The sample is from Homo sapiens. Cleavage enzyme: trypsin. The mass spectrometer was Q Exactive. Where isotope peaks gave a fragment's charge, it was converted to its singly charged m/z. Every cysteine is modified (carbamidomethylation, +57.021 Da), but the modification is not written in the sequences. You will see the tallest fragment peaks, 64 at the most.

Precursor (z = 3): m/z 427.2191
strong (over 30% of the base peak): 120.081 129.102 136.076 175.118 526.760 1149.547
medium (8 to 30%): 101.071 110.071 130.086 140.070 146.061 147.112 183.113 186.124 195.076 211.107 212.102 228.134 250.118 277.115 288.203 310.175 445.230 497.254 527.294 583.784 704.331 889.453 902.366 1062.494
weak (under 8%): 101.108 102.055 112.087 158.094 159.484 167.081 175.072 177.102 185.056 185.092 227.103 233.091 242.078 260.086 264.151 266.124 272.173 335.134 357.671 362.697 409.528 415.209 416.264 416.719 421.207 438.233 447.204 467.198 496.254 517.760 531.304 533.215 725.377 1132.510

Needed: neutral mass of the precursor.
Multiplying (m/z − 1.00728) by 3 gives a neutral mass of 1278.635 Da.

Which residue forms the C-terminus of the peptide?
Lysine [K].

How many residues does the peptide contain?
The peptide has 10 residues.

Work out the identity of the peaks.
136.076 -> Y immonium, 129.102 -> y1-H2O, 1149.547 -> y9-NH3, 526.760 -> y8++, 147.112 -> y1, 101.071 -> Q immonium, 889.453 -> y7, 445.230 -> y7++, 130.086 -> y1-NH3, 583.784 -> y9++, 228.134 -> b2, 110.071 -> H immonium, 211.107 -> b2-NH3, 310.175 -> y2, 704.331 -> y5, 416.719 -> y6++, 438.233 -> y3, 335.134 -> internal NYG, 517.760 -> y8-H2O++, 421.207 -> y3-NH3, 101.108 -> K immonium, 102.055 -> E immonium

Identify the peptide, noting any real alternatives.
LNYGKEHQYK
Confidence in the match: 0.99